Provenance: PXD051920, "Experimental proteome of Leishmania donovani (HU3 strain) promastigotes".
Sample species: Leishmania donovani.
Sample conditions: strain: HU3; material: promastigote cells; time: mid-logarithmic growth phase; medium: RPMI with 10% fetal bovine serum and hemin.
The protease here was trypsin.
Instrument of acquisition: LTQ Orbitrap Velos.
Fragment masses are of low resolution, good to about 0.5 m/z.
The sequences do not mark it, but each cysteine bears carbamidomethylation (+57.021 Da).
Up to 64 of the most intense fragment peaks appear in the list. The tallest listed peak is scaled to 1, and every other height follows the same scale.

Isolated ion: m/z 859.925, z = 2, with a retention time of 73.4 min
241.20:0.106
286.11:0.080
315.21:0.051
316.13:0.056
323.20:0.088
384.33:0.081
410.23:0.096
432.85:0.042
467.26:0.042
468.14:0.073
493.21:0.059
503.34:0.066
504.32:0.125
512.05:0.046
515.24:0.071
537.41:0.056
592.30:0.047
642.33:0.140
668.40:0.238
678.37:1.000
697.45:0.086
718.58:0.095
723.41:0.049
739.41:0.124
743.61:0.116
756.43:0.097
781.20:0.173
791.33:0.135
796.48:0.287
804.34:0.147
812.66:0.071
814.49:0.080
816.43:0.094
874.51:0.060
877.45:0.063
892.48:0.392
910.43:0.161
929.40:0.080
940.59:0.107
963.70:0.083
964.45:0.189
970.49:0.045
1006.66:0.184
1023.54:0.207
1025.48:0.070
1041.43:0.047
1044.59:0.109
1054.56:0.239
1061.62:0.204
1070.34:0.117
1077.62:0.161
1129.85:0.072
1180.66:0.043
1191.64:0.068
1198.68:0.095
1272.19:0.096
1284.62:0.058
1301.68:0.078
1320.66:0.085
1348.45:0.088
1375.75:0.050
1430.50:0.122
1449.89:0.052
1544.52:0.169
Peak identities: y6 678.37; y8 892.48; b10-H2O 1023.54; b9-H2O 910.43; y10 1077.62; b6 642.33; y7 791.33; y4 504.32; b7-NH3 739.41; b7 756.43; b12-NH3 1198.68; y9 963.70; y2-NH3 286.11; y12-H2O 1301.68; y8-H2O 874.51; b13-H2O 1284.62; b10 1041.43
Rank 1: AAQEELNATLSSSNQR, probability 0.90
Formula: C68H115N23O29 | Monoisotopic mass: 1717.8231 Da | Bonds covered: 6 of 15 | Order not shown by the fragments: A1-L6, S13-R16